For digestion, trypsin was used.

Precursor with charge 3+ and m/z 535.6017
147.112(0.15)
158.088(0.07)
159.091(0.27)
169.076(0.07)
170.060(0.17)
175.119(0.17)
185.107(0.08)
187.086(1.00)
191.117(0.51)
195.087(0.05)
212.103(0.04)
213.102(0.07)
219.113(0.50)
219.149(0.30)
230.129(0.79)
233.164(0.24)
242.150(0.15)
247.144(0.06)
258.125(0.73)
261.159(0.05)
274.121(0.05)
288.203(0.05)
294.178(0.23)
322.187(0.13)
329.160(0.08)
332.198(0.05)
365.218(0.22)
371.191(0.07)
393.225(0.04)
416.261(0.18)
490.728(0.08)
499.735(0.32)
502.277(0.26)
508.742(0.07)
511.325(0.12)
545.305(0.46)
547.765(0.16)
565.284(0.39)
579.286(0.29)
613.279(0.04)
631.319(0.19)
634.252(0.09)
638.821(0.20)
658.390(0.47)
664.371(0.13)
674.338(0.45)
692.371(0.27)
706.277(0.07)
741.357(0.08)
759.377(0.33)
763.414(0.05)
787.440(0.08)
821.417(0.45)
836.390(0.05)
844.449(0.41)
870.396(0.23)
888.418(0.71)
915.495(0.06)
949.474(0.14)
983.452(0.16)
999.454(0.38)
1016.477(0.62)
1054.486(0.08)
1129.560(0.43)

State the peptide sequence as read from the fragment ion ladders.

From precursor m/z 535.6017 and charge 3+, the neutral mass comes to 1603.783 Da.

y series, C-terminal end first, starting from the mass of water plus a proton (19.018):
y1 147.112: +128.094 = K
y2 294.178: +147.066 = F
y3 365.218: +71.040 = A
y4 502.277: +137.059 = H
y5 631.319: +129.042 = E
y6 759.377: +128.058 = Q
y7 888.418: +129.041 = E
y8 1016.477: +128.059 = Q
y9 1129.560: +113.083 = L/I
Remaining mass between the last y ion and MH+: 475.23 = an unassigned stretch

b-ion series, N-terminus onward, starting at 1.007 (a proton):
b2 258.125: +257.118 = a mass that would fit A + W, or E + K, or E + Q
b3 329.160: +71.035 = A

b 329.160 plus y 1129.560 differs from the neutral mass plus two protons by 147.08 = F

Combined: [gap 257.118]AFLQEQEHAFK. These steps give only the mass of each gap. L is written for L/I.

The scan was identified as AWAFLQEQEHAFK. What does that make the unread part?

Gap 257.118 -> AW (257.116)
The whole peptide comes to 1603.778 Da, against 1603.783 measured.

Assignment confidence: confident
Matched peaks: 230.13 (a2), 258.13 (b2), 888.42 (y7), 1016.48 (y8), 191.12 (int AF-CO), 219.11 (int AF), 674.34 (y11^2), 1129.56 (y9), 565.28 (y9^2), 999.45 (y8-NH3), 759.38 (y6), 499.74 (y8-H2O^2), 159.09 (imm(W)), 502.28 (y4), 233.16 (int FL-CO), 294.18 (y2), 365.22 (y3), 638.82 (y10^2), 631.32 (y5), 242.15 (int LQ), 147.11 (y1), 329.16 (b3), 508.74 (y8^2), 371.19 (int LQE), 261.16 (int FL), 332.20 (int AFL)